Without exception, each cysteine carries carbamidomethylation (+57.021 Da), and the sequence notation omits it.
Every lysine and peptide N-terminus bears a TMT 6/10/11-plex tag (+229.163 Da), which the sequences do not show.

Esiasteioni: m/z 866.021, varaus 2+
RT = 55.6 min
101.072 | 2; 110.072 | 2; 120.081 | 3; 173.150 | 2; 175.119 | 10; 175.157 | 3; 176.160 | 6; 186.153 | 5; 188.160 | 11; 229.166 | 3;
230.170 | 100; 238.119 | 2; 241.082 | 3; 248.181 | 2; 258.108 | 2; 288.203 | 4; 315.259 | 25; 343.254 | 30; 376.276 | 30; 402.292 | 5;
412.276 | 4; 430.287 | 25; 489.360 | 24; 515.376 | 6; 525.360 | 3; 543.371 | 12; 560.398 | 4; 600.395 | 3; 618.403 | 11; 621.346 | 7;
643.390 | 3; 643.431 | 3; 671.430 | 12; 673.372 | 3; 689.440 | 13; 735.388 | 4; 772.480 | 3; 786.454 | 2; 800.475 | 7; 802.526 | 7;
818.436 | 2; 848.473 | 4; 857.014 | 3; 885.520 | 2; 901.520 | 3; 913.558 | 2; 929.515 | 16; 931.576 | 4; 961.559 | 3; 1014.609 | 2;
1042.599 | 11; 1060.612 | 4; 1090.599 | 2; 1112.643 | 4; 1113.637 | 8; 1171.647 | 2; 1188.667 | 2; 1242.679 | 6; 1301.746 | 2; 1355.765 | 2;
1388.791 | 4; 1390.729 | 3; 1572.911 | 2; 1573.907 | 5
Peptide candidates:
  LSLQEELAELK - 0.99
Elemental formula: C72[13C]8H137N15[15N]2O24; Calculated mass: 1730.0231 Da; Share of listed intensity explained: 78%; Backbone bonds with an ion: 10 of 10; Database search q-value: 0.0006; Residues whose order the peaks leave open: none
Fragment matches: 230.170 is intact tag | 343.254 is b1 | 376.276 is y1 | 430.287 is b2 | 315.259 is a1 | 489.360 is y2 | 929.515 is b6 | 689.440 is y4 | 543.371 is b3 | 671.430 is b4 | 618.403 is y3 | 1042.599 is b7 | 1113.637 is b8 | 800.475 is b5 | 802.526 is y5 | 515.376 is a3 | 1242.679 is b9 | 402.292 is a2 | 1388.791 is y10 | 1060.612 is y7 | 412.276 is b2-H2O | 901.520 is a6 | 772.480 is a5 | 600.395 is y3-H2O | 857.014 is precursor-H2O²⁺ | 643.431 is a4 | 525.360 is b3-H2O | 1188.667 is y8 | 1171.647 is y8-NH3 | 1355.765 is b10 | 101.072 is immonium Q | 1014.609 is a7 | 1301.746 is y9 | 258.108 is int. QE | 913.558 is y6-H2O

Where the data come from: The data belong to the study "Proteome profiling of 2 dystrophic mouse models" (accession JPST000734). The sample originates from Mus musculus. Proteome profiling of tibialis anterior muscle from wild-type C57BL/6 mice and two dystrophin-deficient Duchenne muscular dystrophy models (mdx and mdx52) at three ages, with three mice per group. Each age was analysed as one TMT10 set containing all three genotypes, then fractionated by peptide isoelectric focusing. Sample details: strain: C57BL/6 background; material: tibialis anterior muscle; health: mixed: healthy and Duchenne muscular dystrophy models; time: 80 weeks of age; multiplexed genotypes: wild type, mdx, mdx52 (3 mice each); fraction: IEF fraction 38. The proteins had been digested by trypsin. Setup: Q Exactive, HCD.